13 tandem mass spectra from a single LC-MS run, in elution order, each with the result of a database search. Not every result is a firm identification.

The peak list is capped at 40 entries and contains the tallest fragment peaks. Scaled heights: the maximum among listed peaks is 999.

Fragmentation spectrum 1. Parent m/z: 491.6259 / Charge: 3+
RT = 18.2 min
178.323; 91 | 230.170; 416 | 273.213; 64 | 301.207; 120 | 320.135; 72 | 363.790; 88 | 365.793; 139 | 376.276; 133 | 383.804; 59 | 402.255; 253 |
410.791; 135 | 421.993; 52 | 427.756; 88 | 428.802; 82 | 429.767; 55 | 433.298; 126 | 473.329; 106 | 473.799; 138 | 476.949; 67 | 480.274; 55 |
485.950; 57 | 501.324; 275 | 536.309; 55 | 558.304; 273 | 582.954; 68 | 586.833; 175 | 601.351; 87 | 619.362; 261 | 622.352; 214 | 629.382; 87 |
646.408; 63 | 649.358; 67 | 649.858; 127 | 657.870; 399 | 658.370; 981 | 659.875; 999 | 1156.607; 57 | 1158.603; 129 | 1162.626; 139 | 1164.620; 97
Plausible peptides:
1. [+229.1629]-ATVQS[-18.0106]REGGK[+229.1629], 85%
2. other, 15%
Ion assignments: 230.170 -> intact tag | 273.213 -> a1 | 301.207 -> b1 | 376.276 -> y1 | 402.255 -> b2 | 427.756 -> b6²⁺ | 433.298 -> y2 | 473.329 -> a3 | 485.950 -> precursor-NH3³⁺ | 501.324 -> b3 | 536.309 -> y8²⁺ | 586.833 -> y9²⁺ | 601.351 -> y4-H2O | 619.362 -> y4 | 629.382 -> b4

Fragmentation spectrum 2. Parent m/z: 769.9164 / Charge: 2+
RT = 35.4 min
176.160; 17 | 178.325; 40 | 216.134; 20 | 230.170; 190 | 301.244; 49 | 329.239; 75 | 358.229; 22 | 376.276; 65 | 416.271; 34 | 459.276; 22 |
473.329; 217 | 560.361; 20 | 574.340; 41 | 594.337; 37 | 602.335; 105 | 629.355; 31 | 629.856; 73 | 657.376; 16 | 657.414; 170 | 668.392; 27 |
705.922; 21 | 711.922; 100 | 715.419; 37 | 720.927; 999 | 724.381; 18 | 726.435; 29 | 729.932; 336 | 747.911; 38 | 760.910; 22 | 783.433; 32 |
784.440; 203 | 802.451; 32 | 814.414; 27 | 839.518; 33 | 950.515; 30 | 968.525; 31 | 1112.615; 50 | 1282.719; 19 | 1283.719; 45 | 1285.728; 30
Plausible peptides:
1. [+229.1629]-VSGEIS[+79.9663]PSPK[+229.1629], 99%
Ion assignments: 230.170 -> intact tag | 301.244 -> a1 | 329.239 -> b1 | 376.276 -> y1 | 416.271 -> b2 | 473.329 -> y2 | 560.361 -> y3 | 574.340 -> a4 | 602.335 -> b4 | 657.414 -> y4 | 715.419 -> b5 | 720.927 -> precursor-H3PO4²⁺ | 726.435 -> y5-H3PO4 | 760.910 -> precursor-H2O²⁺ | 784.440 -> b6-H3PO4 | 839.518 -> y6-H3PO4 | 968.525 -> b8-H3PO4 | 1112.615 -> y9-H3PO4

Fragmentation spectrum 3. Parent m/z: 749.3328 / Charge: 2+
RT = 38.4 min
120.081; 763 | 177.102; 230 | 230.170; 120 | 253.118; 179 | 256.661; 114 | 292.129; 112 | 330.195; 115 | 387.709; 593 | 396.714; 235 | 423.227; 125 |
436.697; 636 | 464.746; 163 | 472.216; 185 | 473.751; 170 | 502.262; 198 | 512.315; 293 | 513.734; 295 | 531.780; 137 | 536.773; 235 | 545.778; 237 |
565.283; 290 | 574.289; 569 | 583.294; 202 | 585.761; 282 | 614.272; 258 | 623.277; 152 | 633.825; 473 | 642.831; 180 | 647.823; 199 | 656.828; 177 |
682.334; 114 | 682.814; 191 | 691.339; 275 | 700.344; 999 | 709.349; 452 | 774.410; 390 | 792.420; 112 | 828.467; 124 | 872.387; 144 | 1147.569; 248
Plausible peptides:
1. [+229.1629]-RGS[+79.9663]FDATGSGFS, 99%
Ion assignments: 120.081 -> imm(F) | 230.170 -> intact tag | 253.118 -> y2 | 292.129 -> y3-H2O | 423.227 -> b6-H3PO4²⁺ | 472.216 -> b6²⁺ | 473.751 -> b7-H3PO4²⁺ | 502.262 -> b8-H3PO4²⁺ | 512.315 -> b3-H3PO4 | 513.734 -> b7-H2O²⁺ | 545.778 -> b9-H3PO4²⁺ | 574.289 -> b10-H3PO4²⁺ | 585.761 -> b9-H2O²⁺ | 614.272 -> b10-H2O²⁺ | 623.277 -> b10²⁺ | 647.823 -> b11-H3PO4²⁺ | 700.344 -> precursor-H3PO4²⁺ | 774.410 -> b5-H3PO4 | 872.387 -> b5 | 1147.569 -> b10-H3PO4

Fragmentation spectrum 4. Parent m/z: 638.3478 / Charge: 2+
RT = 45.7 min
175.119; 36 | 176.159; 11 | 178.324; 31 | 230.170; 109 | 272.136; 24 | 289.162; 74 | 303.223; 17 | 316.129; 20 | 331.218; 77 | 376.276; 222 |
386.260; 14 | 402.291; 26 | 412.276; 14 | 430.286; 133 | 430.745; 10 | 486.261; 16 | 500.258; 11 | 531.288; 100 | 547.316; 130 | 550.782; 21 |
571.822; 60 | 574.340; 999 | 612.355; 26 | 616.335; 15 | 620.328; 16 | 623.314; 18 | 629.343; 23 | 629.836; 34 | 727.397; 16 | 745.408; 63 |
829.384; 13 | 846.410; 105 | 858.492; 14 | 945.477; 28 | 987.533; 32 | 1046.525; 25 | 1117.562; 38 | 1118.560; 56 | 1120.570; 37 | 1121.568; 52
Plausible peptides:
1. [+229.1629]-TVPW[+31.9898]LENR, 90%
Ion assignments: 175.119 -> y1 | 230.170 -> intact tag | 272.136 -> y2-NH3 | 289.162 -> y2 | 303.223 -> a1 | 331.218 -> b1 | 402.291 -> a2 | 412.276 -> b2-H2O | 430.286 -> b2 | 531.288 -> y4 | 629.343 -> precursor-H2O²⁺ | 629.836 -> precursor-NH3²⁺ | 727.397 -> b4-H2O | 745.408 -> b4 | 829.384 -> y6-NH3 | 846.410 -> y6 | 858.492 -> b5 | 945.477 -> y7 | 987.533 -> b6

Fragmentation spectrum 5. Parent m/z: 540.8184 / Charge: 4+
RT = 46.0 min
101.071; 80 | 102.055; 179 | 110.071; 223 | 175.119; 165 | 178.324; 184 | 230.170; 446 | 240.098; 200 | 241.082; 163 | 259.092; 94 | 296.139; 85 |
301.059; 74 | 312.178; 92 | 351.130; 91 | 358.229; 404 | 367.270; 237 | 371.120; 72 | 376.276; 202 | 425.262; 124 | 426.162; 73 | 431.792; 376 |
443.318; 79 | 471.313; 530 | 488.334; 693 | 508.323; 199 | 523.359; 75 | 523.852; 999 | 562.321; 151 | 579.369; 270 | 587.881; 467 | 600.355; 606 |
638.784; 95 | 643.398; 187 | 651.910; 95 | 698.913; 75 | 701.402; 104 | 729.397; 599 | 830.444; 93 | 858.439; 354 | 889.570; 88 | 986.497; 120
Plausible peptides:
1. [+229.1629]-QLEEEQQALQ[+0.9840]K[+229.1629]K[+229.1629], 98%
Ion assignments: 101.071 -> imm(Q) | 102.055 -> imm(E) | 230.170 -> intact tag | 241.082 -> int(EE-H2O) | 259.092 -> int(EE) | 358.229 -> b1 | 367.270 -> y2²⁺ | 376.276 -> y1 | 431.792 -> y3²⁺ | 443.318 -> a2 | 471.313 -> b2 | 488.334 -> y4²⁺ | 523.852 -> y5²⁺ | 579.369 -> y6-NH3²⁺ | 587.881 -> y6²⁺ | 600.355 -> b3 | 643.398 -> y7-NH3²⁺ | 651.910 -> y7²⁺ | 701.402 -> a4 | 729.397 -> b4 | 830.444 -> a5 | 858.439 -> b5 | 986.497 -> b6

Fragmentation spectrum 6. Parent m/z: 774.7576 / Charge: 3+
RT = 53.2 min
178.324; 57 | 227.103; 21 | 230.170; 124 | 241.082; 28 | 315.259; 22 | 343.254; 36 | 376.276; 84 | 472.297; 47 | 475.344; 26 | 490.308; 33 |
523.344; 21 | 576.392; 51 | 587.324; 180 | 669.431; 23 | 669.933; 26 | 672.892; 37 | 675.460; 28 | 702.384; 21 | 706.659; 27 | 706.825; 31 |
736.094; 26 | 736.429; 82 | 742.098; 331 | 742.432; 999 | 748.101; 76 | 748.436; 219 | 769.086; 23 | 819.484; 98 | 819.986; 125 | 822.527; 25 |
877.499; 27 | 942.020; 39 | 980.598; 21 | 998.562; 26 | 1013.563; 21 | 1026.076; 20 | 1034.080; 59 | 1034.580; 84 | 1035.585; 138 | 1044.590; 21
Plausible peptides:
1. [+229.1629]-LEN[+0.9840]SS[+79.9663]GSK[+229.1629]SAFVTVK[+229.1629], 90%
Ion assignments: 230.170 -> intact tag | 315.259 -> a1 | 343.254 -> b1 | 376.276 -> y1 | 472.297 -> b2 | 475.344 -> y2 | 576.392 -> y3 | 587.324 -> b3 | 669.431 -> y8²⁺ | 669.933 -> y8²⁺ iso1 | 675.460 -> y4 | 742.098 -> precursor-H3PO4³⁺ | 769.086 -> precursor-NH3³⁺ | 819.484 -> y12-H3PO4²⁺ | 819.986 -> y12-H3PO4²⁺ iso1 | 822.527 -> y5 | 980.598 -> y7

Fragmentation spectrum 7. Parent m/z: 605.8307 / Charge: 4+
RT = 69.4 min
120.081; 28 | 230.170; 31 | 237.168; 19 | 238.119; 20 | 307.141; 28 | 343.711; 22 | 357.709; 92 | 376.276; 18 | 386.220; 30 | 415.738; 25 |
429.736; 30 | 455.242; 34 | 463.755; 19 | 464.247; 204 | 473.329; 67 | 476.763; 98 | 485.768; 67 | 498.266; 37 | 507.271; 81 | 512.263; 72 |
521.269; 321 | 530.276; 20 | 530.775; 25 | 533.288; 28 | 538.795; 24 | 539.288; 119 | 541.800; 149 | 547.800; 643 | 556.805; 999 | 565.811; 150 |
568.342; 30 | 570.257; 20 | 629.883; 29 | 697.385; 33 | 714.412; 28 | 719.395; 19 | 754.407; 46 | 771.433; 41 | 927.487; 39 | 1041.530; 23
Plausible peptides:
1. [+229.1629]-LNFDLC[+47.9847]K[+229.1629]ETTFEPK[+229.1629], 35%
2. other, 65%
Ion assignments: 120.081 -> imm(F) | 230.170 -> intact tag | 237.168 -> y2²⁺ | 376.276 -> y1 | 473.329 -> y2 | 719.395 -> b4

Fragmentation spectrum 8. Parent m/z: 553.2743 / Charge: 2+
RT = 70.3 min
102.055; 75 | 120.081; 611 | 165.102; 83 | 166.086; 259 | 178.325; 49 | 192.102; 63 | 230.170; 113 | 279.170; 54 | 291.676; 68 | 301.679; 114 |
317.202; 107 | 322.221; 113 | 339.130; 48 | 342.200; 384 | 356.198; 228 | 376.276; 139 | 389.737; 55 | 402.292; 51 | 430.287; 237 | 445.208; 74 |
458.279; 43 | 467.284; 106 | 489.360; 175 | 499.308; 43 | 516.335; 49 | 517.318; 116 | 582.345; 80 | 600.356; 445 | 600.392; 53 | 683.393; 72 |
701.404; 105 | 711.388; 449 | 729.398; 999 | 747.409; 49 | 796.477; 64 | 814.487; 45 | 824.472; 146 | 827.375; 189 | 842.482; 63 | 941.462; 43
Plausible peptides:
1. [+229.1629]-SLST[+79.9663]ELF, 50%
2. [+229.1629]-SLST[+79.9663]EIF, 50%
The sequence fits with Ile and with Leu.
Ion assignments (top candidate): 102.055 -> imm(E) | 120.081 -> imm(F) | 166.086 -> y1 | 230.170 -> intact tag | 279.170 -> y2 | 317.202 -> b1 | 402.292 -> a2 | 430.287 -> b2 | 499.308 -> b3-H2O | 517.318 -> b3 | 600.356 -> b4-H3PO4 | 729.398 -> b5-H3PO4 | 827.375 -> b5 | 842.482 -> b6-H3PO4

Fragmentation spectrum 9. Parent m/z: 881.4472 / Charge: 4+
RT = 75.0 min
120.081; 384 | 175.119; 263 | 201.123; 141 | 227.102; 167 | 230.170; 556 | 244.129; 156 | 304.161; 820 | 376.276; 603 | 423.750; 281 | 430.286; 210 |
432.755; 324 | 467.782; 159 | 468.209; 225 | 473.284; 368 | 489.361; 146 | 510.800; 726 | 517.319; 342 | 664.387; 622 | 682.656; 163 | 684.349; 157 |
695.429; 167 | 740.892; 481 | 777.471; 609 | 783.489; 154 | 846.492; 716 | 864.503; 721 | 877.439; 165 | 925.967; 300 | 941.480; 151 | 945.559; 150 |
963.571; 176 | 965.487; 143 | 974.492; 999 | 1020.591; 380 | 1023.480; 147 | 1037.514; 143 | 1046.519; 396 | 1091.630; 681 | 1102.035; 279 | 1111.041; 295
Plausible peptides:
1. [+229.1629]-STVFLSVGAIEGSPPSADLPSLQ[+0.9840]PS[+79.9663]RSIDER, 90%
Ion assignments: 120.081 -> imm(F) | 175.119 -> y1 | 201.123 -> int(TV) | 227.102 -> int(Q[+0.9840]P) | 230.170 -> intact tag | 244.129 -> int(SVG) | 304.161 -> y2 | 468.209 -> int(PPSAD) | 517.319 -> b3 | 664.387 -> b4 | 682.656 -> y18³⁺ | 684.349 -> y12-H3PO4²⁺ | 740.892 -> y13-H3PO4²⁺ | 777.471 -> b5 | 846.492 -> b6-H2O | 864.503 -> b6 | 877.439 -> y16-H3PO4²⁺ | 925.967 -> y17-H3PO4²⁺ | 941.480 -> y8-H3PO4 | 945.559 -> b7-H2O | 963.571 -> b7 | 974.492 -> y18-H3PO4²⁺ | 1020.591 -> b8 | 1023.480 -> y18²⁺ | 1046.519 -> y20-H3PO4²⁺ | 1091.630 -> b9 | 1111.041 -> y21-H3PO4²⁺

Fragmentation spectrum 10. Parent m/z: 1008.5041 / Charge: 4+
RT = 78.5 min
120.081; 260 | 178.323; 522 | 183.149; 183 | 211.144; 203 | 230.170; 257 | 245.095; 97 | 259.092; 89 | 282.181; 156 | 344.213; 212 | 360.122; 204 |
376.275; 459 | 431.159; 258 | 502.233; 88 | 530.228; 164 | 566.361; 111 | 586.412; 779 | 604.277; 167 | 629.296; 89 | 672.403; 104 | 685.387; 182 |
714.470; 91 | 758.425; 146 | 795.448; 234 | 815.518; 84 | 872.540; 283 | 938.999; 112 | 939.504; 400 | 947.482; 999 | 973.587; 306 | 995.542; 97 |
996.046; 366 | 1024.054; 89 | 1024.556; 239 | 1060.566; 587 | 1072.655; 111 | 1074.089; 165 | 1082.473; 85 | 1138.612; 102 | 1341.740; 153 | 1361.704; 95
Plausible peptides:
1. [+229.1629]-NPPFFDIPLAPM[+15.9949]DAVVGESADLEC[+45.9877]HVTGTQPIK[+229.1629] at M+2, 80%
2. [+229.1629]-NPPFFDIPLAPMDAVVGESADLEC[+45.9877]H[+15.9949]VTGTQPIK[+229.1629] at M+2, 5%
3. other, 15%
The peaks do not settle the modification site.
Ion assignments (top candidate): 120.081 -> imm(F) | 183.149 -> int(IP-CO) | 211.144 -> int(IP) | 230.170 -> intact tag | 245.095 -> int(PM[+15.9949]) | 282.181 -> int(PLA) | 344.213 -> b1 | 360.122 -> int(PM[+15.9949]D) | 376.275 -> y1 | 431.159 -> int(APM[+15.9949]D) | 530.228 -> int(PM[+15.9949]DAV) | 586.412 -> y3 | 604.277 -> int(PPFFD) | 629.296 -> int(PM[+15.9949]DAVV) | 685.387 -> b4 | 714.470 -> y4 | 815.518 -> y5 | 872.540 -> y6 | 947.482 -> b6 | 973.587 -> y7 | 1060.566 -> b7 | 1072.655 -> y8 | 1341.740 -> b10

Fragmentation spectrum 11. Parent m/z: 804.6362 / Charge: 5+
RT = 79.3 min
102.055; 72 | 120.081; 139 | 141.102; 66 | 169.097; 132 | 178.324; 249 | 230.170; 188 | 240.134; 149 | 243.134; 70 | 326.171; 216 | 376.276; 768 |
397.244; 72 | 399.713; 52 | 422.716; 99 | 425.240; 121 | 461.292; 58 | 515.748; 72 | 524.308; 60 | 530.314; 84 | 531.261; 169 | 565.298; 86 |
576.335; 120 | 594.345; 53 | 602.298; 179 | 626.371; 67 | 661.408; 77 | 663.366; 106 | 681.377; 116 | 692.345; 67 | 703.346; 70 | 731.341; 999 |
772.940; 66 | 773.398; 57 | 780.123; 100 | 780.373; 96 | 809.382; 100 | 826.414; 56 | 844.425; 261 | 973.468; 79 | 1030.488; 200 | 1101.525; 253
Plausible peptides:
1. [+229.1629]-DADAEIEGAPAAPLDVVSLDANK[+229.1629]DYIIISW[+31.9898]K[+229.1629], 40%
2. other, 60%
Ion assignments: 102.055 -> imm(E) | 141.102 -> int(AP-CO) | 169.097 -> int(AP) | 230.170 -> intact tag | 240.134 -> int(APA) | 243.134 -> int(EI) | 326.171 -> int(PLD) | 376.276 -> y1 | 425.240 -> int(PLDV) | 524.308 -> int(PLDVV) | 531.261 -> b3 | 565.298 -> int(PAAPLD) | 576.335 -> y2-H2O | 594.345 -> y2 | 602.298 -> b4 | 663.366 -> y3-H2O | 681.377 -> y3 | 703.346 -> a5 | 731.341 -> b5 | 826.414 -> b6-H2O | 844.425 -> b6 | 973.468 -> b7 | 1030.488 -> b8 | 1101.525 -> b9

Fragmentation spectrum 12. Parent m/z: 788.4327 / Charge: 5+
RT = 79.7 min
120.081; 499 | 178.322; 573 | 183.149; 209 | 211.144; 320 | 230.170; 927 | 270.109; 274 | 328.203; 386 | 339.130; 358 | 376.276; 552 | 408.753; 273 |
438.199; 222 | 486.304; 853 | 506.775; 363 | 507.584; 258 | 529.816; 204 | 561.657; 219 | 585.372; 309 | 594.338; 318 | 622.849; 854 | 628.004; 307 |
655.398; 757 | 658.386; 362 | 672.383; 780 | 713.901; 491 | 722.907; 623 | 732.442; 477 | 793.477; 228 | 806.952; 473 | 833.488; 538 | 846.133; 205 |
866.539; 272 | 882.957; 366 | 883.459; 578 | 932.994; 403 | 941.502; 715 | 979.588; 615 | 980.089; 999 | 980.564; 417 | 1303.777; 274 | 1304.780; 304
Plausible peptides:
1. [+229.1629]-NK[+229.1629]N[+0.9840]LEEGVT[+79.9663]VSPGDPEAK[+229.1629]PLIFTFVPTLR at M+1, 50%
2. [+229.1629]-N[+0.9840]K[+229.1629]NLEEGVT[+79.9663]VSPGDPEAK[+229.1629]PLIFTFVPTLR at M+1, 35%
Ion assignments (top candidate): 120.081 -> imm(F) | 183.149 -> int(PL-CO) | 211.144 -> int(PL) | 230.170 -> intact tag | 270.109 -> int(PGD) | 408.753 -> b3²⁺ | 486.304 -> y4 | 529.816 -> b5²⁺ | 585.372 -> y5 | 594.338 -> b6²⁺ | 622.849 -> b7²⁺ | 655.398 -> int(PEAK[+229.1629]) | 672.383 -> b8²⁺ | 713.901 -> b9-H3PO4²⁺ | 732.442 -> y6 | 806.952 -> b11-H3PO4²⁺ | 833.488 -> y7 | 866.539 -> y13²⁺ | 941.502 -> b14-H3PO4²⁺ | 979.588 -> y15²⁺ | 980.089 -> y15²⁺ iso1 | 980.564 -> y8 | 1303.777 -> y11 | 1304.780 -> y11 iso1

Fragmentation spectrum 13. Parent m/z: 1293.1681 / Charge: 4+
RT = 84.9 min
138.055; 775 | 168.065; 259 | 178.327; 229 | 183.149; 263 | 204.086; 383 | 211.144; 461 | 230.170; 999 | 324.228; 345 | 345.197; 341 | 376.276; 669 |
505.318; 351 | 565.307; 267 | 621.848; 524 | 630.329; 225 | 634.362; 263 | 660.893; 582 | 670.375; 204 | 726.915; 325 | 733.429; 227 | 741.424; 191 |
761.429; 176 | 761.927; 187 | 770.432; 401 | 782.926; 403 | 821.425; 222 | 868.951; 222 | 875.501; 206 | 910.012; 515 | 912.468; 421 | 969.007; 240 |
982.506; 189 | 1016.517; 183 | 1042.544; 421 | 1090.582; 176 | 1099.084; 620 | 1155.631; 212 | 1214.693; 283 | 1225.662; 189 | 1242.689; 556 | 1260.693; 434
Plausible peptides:
1. [+229.1629]-DGLDRTELLPLSPLS[+79.9663]PTM[+15.9949]EEEPLIIFLSGDEDTEK[+229.1629]VEEK[+229.1629] at M+1, 90%
Ion assignments: 183.149 -> int(LP-CO) | 211.144 -> int(LP) | 230.170 -> intact tag | 324.228 -> int(LLP) | 345.197 -> b1 | 376.276 -> y1 | 505.318 -> y2 | 565.307 -> b8²⁺ | 621.848 -> b9²⁺ | 630.329 -> b4 | 634.362 -> y3 | 660.893 -> y7²⁺ | 670.375 -> b10²⁺ | 726.915 -> b11²⁺ | 733.429 -> y4 | 761.429 -> b12-H2O²⁺ | 761.927 -> b12-H2O²⁺ iso1 | 770.432 -> b12²⁺ | 782.926 -> y9²⁺ | 868.951 -> y11²⁺ | 875.501 -> b14²⁺ | 910.012 -> b15-H3PO4²⁺ | 912.468 -> y12²⁺ | 969.007 -> y13²⁺ | 1016.517 -> b7 | 1042.544 -> y14²⁺ | 1090.582 -> y15-NH3²⁺ | 1099.084 -> y15²⁺ | 1155.631 -> y16²⁺ | 1214.693 -> a9 | 1225.662 -> b9-NH3 | 1242.689 -> b9 | 1260.693 -> y18²⁺

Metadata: The sample was sourced from Mus musculus. The protein sample was treated with trypsin for digestion. MS/MS acquired on Orbitrap Fusion Lumos.